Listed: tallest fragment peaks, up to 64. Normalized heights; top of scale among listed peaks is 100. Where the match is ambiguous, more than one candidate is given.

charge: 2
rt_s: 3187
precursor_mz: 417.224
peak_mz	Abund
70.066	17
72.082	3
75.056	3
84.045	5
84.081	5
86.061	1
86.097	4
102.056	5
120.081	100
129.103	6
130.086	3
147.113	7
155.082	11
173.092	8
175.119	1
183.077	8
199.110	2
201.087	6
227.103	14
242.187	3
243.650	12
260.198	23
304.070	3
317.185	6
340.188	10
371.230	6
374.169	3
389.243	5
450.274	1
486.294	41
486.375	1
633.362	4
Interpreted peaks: 147.113 (y1), 260.198 (y2), 389.243 (y3), 486.294 (y4), 243.650 (y4²⁺), 633.362 (y5), 317.185 (y5²⁺), 201.087 (b2), 129.103 (y1-H2O), 130.086 (y1-NH3), 242.187 (y2-H2O), 371.230 (y3-H2O), 183.077 (b2-H2O), 102.056 (a1), 173.092 (a2), 199.110 (internal PE-CO), 227.103 (internal PE), 340.188 (internal PEL), 70.066 (immonium P), 84.045 (immonium E-H2O), 84.081 (immonium K-NH3), 86.097 (immonium L/I), 120.081 (immonium F)
Best hit: EAFPELK
Certainty: 95%
Modifications: none
Formula: C39H60N8O12
Bond coverage: 5 of 6
Protein match: Titin (Ttn, A2ASS6)
Protein positions: 11544-11550
Taxon: Mus musculus
Neutral mass: 832.433 Da
Residues whose order the peaks leave open: E1-A2

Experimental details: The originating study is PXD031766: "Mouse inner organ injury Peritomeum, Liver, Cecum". This one is from Mus musculus. NHS-EZ-LINK biotin-labeled matrix pulled down with streptavidin; FASP digestion with Lys-C and trypsin; nano-LC C18 (HSS T3, 105 min gradient) on Q Exactive HF, data-dependent top 10, label-free quantification. The sample: strain: C57BL/6J; genotype: wild type; material: peritoneum; site: original labeled patch; treatment: surface matrix labeling with NHS-biotin and distant injury; time: 24 hours post injury; extract: streptavidin pulldown of biotin-labeled matrix. Digestion protease: trypsin. Instrument: Q Exactive HF (fragmentation by HCD).